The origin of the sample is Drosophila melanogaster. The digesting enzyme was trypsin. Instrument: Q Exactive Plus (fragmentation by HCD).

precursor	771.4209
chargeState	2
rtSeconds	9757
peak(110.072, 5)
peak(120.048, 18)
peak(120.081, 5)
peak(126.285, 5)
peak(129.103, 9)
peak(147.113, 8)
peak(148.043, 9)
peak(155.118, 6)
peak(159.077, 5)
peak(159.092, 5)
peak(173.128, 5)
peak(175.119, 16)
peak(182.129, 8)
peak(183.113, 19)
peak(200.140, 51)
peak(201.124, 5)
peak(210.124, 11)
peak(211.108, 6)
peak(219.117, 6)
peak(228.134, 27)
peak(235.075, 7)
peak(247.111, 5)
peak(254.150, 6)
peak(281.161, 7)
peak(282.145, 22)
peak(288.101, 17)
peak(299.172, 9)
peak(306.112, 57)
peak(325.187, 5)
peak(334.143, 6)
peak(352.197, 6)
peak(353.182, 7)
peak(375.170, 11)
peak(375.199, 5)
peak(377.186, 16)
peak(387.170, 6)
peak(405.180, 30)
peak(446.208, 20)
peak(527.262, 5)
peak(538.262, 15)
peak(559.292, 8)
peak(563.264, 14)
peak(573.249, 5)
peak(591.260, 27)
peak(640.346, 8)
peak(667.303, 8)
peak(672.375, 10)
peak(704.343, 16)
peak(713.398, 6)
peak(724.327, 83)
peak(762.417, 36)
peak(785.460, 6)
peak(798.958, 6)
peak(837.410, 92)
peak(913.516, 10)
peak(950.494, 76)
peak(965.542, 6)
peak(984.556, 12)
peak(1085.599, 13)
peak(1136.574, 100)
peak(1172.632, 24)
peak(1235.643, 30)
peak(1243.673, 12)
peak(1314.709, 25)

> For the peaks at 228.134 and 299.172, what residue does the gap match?
Subtraction gives 71.038, which matches the residue mass of alanine (A) (71.037).

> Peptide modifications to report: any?
Yes. Reportable: N-ethylmaleimide on C13.

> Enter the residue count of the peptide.
The peptide has 14 residues.

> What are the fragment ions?
| m/z | ion |
|---|---|
| 147.113 | y(1) |
| 375.170 | y(2) |
| 446.208 | y(3) |
| 559.292 | y(4) |
| 672.375 | y(5) |
| 785.460 | y(6) |
| 913.516 | y(7) |
| 984.556 | y(8) |
| 1085.599 | y(9) |
| 1172.632 | y(10) |
| 1243.673 | y(11) |
| 1314.709 | y(12) |
| 228.134 | b(2) |
| 299.172 | b(3) |
| 129.103 | y(1)-H2O |
| 210.124 | b(2)-H2O |
| 211.108 | b(2)-NH3 |
| 281.161 | b(3)-H2O |
| 282.145 | b(3)-NH3 |
| 352.197 | b(4)-H2O |
| 353.182 | b(4)-NH3 |
| 965.542 | b(10)-H2O |
| 200.140 | a(2) |
| 762.417 | precursor-H2O++ |

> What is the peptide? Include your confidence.
QVAASTAQLLIAC[Nethylmaleimide]K (99%)
Likely co-fragmented peptide: ASM[Oxidation]VWIIGEYAER, 2+, precursor 770.88. Ions: b(2) 159.077, y(1) 175.119, b(3) 306.112, y(3) 375.199, b(4) 405.180, y(4) 538.262, b(5) 591.260, y(5) 667.303, b(6) 704.343, y(6) 724.327, y(7) 837.410, y(8) 950.494, y(9) 1136.574, y(10) 1235.643